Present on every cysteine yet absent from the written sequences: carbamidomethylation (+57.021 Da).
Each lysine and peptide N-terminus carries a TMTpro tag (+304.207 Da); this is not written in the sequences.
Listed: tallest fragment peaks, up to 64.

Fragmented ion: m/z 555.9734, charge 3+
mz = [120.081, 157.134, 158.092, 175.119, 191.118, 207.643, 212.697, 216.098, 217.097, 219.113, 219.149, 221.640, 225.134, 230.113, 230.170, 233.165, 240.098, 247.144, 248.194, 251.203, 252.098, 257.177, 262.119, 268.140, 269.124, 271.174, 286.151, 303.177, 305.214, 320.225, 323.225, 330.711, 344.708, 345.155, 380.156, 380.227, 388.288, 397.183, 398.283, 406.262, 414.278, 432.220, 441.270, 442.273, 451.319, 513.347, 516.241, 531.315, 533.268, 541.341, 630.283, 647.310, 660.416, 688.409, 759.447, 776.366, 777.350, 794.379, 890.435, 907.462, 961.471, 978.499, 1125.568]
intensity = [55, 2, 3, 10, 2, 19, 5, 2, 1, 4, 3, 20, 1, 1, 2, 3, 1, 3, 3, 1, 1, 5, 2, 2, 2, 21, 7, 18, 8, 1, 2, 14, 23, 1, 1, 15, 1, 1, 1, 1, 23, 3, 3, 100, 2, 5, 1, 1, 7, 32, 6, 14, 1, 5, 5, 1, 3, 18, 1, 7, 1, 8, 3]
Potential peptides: {"HVFAIFNTEQR": "tentative, 50%", "HVFALFNTEQR": "tentative, 50%"}
The I/L forms fit the peaks equally well.
Observed mass: 1664.898 Da
Peak assignments for the first candidate: 175.119 = y(1) | 303.177 = y(2) | 432.220 = y(3) | 533.268 = y(4) | 647.310 = y(5) | 794.379 = y(6) | 907.462 = y(7) | 978.499 = y(8) | 1125.568 = y(9) | 442.273 = b(1) | 221.640 = b(1)^2 | 541.341 = b(2) | 271.174 = b(2)^2 | 688.409 = b(3) | 344.708 = b(3)^2 | 759.447 = b(4) | 380.227 = b(4)^2 | 158.092 = y(1)-NH3 | 286.151 = y(2)-NH3 | 516.241 = y(4)-NH3 | 630.283 = y(5)-NH3 | 776.366 = y(6)-H2O | 777.350 = y(6)-NH3 | 890.435 = y(7)-NH3 | 961.471 = y(8)-NH3 | 414.278 = a(1) | 513.347 = a(2) | 660.416 = a(3) | 191.118 = internal FA-CO | 216.098 = internal NT | 219.113 = internal FA | 219.149 = internal VF-CO | 247.144 = internal VF | 262.119 = internal FN | 120.081 = F immonium | 305.214 = cleaved tag

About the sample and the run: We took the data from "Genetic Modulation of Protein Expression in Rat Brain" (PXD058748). The sample comes from Rattus norvegicus. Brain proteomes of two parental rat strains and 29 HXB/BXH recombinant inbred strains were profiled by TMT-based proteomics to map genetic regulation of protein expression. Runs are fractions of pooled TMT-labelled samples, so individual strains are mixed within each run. Sample conditions: material: whole brain. Protein cleavage by trypsin. MS instrument: Orbitrap Fusion | fragmentation: HCD.